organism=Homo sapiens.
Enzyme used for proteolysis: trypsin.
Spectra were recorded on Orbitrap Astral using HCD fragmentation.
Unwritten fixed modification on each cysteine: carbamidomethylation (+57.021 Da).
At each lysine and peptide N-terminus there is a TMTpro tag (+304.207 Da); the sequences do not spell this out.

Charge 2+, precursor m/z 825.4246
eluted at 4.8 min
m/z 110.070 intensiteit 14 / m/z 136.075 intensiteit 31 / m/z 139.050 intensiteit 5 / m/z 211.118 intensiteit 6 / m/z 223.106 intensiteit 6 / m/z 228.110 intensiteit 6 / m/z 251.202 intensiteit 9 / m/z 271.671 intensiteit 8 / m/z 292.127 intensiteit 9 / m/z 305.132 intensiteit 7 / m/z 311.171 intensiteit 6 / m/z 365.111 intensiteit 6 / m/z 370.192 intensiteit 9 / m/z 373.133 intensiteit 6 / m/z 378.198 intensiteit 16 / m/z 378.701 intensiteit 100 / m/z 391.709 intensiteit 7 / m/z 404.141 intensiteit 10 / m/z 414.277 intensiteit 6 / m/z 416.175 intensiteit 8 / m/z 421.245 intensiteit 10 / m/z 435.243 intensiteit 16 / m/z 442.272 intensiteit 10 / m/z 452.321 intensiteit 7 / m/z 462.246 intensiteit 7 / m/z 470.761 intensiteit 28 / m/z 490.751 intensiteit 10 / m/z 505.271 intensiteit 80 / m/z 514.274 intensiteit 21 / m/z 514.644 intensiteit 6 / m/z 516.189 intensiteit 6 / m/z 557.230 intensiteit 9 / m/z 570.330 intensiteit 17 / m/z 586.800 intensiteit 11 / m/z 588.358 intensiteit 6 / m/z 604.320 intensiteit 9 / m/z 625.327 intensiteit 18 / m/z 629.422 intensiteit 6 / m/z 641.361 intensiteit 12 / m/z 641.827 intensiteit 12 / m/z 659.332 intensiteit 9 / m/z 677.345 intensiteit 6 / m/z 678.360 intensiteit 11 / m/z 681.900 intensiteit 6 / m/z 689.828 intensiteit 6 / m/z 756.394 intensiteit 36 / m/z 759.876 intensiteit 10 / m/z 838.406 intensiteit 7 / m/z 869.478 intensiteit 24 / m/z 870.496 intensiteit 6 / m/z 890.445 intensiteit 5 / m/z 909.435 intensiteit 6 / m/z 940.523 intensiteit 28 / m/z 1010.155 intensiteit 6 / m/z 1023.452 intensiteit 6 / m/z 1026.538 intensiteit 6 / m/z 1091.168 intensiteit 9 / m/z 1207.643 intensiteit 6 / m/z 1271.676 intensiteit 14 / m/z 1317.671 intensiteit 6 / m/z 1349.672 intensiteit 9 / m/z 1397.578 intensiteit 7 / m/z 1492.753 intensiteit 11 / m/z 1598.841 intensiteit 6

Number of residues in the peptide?
12 residues long.

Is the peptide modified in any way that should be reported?
No, none to report.

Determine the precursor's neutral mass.
Using (m/z − 1.00728) × 2, the mass is 1648.835 Da.

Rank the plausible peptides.
HQADIASYQEAI
Certainty: 0.99
Competing matches: none

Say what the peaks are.
immonium H (110.070) | immonium Y (136.075) | internal YQ (292.127) | a1 (414.277) | b1 (442.272) | b6-NH3++ (462.246) | b6++ (470.761) | b7-H2O++ (505.271) | b7++ (514.274) | b2 (570.330) | b8-H2O++ (586.800) | b3 (641.361) | b4 (756.394) | b11++ (759.876) | b5 (869.478)